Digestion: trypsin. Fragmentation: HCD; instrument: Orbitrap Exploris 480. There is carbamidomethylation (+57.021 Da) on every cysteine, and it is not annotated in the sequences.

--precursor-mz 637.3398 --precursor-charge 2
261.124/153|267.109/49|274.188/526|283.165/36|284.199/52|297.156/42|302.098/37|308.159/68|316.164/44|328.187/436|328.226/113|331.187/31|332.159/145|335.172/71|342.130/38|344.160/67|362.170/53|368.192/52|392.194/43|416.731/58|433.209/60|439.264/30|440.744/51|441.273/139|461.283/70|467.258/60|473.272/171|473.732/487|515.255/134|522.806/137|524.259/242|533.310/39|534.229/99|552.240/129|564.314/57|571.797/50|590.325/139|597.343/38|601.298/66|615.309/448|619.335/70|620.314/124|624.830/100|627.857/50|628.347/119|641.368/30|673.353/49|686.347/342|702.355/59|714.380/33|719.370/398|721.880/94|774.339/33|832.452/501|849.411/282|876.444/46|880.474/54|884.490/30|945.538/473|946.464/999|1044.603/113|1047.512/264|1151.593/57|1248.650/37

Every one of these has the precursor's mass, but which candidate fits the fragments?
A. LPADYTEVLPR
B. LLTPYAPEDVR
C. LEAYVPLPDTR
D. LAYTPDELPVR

B; LLTPYAPEDVR. Match counts for b and y ions: 0 for A, 10 for B, 1 for C and 1 for D.

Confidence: firm
Explained peaks:
  261.124 PY internal
  274.188 y2
  308.159 y5++
  328.226 b3
  332.159 PYA internal
  342.130 PED internal
  344.160 TPY-H2O internal
  362.170 TPY internal
  433.209 TPYA internal
  473.732 y8++
  515.255 y9-H2O++
  524.259 y9++
  571.797 y10-H2O++
  615.309 y5
  641.368 b6-H2O
  686.347 y6
  849.411 y7
  946.464 y8
  1047.512 y9